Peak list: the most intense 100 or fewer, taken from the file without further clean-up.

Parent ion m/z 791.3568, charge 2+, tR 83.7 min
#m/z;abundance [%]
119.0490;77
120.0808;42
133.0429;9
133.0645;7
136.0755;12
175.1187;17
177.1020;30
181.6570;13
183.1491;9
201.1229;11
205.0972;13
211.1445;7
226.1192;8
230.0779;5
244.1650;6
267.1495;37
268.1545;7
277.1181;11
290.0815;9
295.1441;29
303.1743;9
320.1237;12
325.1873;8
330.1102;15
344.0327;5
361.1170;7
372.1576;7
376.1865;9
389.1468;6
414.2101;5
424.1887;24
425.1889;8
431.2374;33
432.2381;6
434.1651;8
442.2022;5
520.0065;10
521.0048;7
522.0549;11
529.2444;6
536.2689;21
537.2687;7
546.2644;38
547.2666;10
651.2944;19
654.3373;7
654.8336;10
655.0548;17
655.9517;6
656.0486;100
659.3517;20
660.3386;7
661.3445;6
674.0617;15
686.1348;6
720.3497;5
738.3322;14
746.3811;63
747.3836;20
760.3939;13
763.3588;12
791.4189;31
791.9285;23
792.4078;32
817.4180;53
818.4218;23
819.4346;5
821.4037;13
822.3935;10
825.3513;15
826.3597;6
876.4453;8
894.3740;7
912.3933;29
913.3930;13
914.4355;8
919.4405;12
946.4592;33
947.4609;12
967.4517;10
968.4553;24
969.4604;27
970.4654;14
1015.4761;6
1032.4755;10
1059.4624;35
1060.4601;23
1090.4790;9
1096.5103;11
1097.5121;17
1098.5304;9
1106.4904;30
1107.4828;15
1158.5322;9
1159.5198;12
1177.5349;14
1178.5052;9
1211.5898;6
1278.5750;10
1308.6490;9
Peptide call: FFEVFSSSN[Deamidated]GSGTSK
Chance of being right: 99%
Formula: C70H100N16O26
Explained intensity: 22%
Neutral mass: 1580.699 Da
Order not fixed by the main ion series: G10-K15
Peak annotations:
Imm-F: 120.0808
a2: 267.1495
a2 isotope: 268.1545
b2: 295.1441
internal FEV: 376.1865
b3: 424.1887
b3 isotope: 425.1889
y6: 536.2689
y6 isotope: 537.2687
y7: 651.2944
y8: 738.3322
y9: 825.3513
y9 isotope: 826.3597
y10-H2O: 894.3740
y10: 912.3933
y10 isotope: 913.3930
y11: 1059.4624
y11 isotope: 1060.4601
y12: 1158.5322

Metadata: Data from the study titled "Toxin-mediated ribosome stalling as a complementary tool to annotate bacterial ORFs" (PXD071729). The origin of the sample is Mycobacterium tuberculosis H37Rv. The digesting enzyme was trypsin. Recorded on Orbitrap Eclipse.